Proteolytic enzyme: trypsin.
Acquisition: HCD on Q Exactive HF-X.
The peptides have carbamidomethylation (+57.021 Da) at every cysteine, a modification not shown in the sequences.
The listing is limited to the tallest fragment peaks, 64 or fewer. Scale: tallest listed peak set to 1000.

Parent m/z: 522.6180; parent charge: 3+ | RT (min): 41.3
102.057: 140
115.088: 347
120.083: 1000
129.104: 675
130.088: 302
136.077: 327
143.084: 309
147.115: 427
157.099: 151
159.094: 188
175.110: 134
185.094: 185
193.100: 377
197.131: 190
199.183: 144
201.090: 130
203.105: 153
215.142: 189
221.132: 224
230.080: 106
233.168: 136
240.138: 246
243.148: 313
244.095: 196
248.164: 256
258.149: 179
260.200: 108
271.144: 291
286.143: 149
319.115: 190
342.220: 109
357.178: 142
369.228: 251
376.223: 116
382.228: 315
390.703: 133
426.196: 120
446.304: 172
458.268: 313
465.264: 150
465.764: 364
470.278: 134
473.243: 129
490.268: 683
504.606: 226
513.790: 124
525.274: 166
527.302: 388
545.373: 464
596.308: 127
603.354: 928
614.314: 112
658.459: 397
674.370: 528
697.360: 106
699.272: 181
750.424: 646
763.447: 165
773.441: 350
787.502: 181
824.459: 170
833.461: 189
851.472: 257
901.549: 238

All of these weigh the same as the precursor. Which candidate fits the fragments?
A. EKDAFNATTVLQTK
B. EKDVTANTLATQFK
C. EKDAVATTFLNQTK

Answer: C, EKDAVATTFLNQTK. Number of matched b and y ions: 4 for A, 2 for B and 8 for C.

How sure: 99%
Peak identities: 102.06: a_1 | 120.08: imm. F | 129.10: y_1-H2O | 130.09: y_1-NH3 | 147.12: y_1 | 240.14: b_2-H2O | 248.16: y_2 | 258.15: b_2 | 286.14: internal-DAV | 357.18: internal-DAVA | 376.22: y_3 | 473.24: y_4-NH3 | 490.27: y_4 | 525.27: b_5-H2O | 596.31: b_6-H2O | 603.35: y_5 | 697.36: b_7-H2O | 750.42: y_6 | 833.46: y_7-H2O | 851.47: y_7
Likely also present: AANEIVTVVK/2 at m/z 522.32, with 143.08: b_2 | 446.30: y_4 | 545.37: y_5 | 658.46: y_6 | 787.50: y_7 | 901.55: y_8